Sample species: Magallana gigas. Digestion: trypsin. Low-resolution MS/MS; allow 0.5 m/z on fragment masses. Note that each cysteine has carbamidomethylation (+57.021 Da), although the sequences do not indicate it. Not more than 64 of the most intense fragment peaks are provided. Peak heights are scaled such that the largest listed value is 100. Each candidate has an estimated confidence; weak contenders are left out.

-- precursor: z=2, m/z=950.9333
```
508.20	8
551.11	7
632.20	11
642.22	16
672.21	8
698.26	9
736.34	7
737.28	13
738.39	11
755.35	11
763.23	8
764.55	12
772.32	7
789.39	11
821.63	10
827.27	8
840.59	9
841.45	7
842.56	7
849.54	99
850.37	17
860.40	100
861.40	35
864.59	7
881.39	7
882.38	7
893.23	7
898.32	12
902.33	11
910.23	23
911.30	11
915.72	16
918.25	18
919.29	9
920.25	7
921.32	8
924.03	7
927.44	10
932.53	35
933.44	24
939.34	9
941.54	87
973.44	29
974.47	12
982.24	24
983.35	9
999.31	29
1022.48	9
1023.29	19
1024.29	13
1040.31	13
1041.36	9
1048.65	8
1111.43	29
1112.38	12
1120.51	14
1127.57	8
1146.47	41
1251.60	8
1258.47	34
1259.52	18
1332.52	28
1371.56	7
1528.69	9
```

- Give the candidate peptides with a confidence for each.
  {"EENPVWFTAETTDAYK": "confident, 99%"}

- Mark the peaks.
  y6+: 698.26
y7+: 827.27
y8+: 898.32
y9+: 999.31
y10+: 1146.47
y11+: 1332.52
y13+: 1528.69
b6+: 755.35
b7+: 902.33
y8-NH3+: 881.39
b5-H2O+: 551.11
b6-H2O+: 737.28
precursor-H2O++: 941.54

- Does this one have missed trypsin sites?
  Missed cleavages: none.